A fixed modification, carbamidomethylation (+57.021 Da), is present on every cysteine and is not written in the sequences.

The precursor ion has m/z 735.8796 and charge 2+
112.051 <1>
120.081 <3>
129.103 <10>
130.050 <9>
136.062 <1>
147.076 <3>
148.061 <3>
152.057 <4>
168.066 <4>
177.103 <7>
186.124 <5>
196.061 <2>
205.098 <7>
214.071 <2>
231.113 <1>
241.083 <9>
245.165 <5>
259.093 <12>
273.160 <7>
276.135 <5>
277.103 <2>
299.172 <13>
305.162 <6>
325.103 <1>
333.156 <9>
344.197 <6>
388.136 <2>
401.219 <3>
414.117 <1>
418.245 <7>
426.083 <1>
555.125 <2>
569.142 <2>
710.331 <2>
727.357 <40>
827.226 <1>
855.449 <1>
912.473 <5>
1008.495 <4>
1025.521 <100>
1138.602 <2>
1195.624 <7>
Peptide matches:
1. GFAGLP(ox)GKP(ox)GPMGPR 55%
2. GFAGLP(ox)GKPGPM(ox)GPR 10%
Localization is not certain.
Peaks accounted for (first sequence): {"120.081": "immonium F", "177.103": "a2", "186.124": "internal-GK", "205.098": "b2", "276.135": "b3", "299.172": "internal-P(ox)GK", "305.162": "a4", "333.156": "b4", "710.331": "y7-NH3", "727.357": "y7", "855.449": "y8", "912.473": "y9", "1008.495": "y10-NH3", "1025.521": "y10", "1138.602": "y11", "1195.624": "y12"}

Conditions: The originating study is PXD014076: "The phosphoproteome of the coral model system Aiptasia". The sample was prepared from Exaiptasia diaphana. The sample: material: whole anemones; extract: TiO2 phosphopeptide enrichment after high pH fractionation. Enzymatic digestion was performed using trypsin. Charge deconvolution was applied to those fragments whose charge was readable.